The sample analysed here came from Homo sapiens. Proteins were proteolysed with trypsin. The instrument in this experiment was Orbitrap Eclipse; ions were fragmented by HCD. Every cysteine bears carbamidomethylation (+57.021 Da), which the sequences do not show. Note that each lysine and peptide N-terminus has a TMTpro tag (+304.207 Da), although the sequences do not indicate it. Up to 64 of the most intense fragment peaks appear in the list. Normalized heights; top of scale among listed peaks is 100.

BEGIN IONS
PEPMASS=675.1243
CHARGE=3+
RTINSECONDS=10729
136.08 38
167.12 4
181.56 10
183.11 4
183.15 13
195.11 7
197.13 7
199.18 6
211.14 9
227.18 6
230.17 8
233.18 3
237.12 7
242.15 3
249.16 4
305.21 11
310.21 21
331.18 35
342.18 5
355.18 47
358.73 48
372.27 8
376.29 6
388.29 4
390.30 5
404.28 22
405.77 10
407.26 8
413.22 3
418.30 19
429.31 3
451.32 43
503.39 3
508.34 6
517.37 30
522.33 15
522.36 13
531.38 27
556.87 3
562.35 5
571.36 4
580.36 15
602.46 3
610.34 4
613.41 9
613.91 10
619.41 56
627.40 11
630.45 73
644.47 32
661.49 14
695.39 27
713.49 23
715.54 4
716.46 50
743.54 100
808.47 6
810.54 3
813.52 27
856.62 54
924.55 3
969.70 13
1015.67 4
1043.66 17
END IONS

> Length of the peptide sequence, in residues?
13 residues in total.

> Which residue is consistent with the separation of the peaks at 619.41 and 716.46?
Delta = 97.05; match: proline (P) (residue mass 97.05).

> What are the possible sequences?
- VLLLLLLQPPPAK	0.99

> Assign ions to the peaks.
- y1, 451.32
- y2, 522.36
- y3, 619.41
- y3++, 310.21
- y4, 716.46
- y4++, 358.73
- y5, 813.52
- y5++, 407.26
- y12++, 810.54
- b1, 404.28
- b2, 517.37
- b3, 630.45
- b4, 743.54
- b5, 856.62
- b6, 969.70
- y6-NH3, 924.55
- a1, 376.29
- a3, 602.46
- a4, 715.54
- internal-PP-CO, 167.12
- internal-PP, 195.11
- internal-LL-CO, 199.18
- internal-LL, 227.18
- internal-LQ, 242.15
- whole tag, 305.21

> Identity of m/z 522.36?
m/z 522.36 = y2; the last 2 residues (AK), charge 1+.

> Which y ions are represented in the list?
y1, y2, y3, y4, y5 and y12.

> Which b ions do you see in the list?
b1, b2, b3, b4, b5 and b6.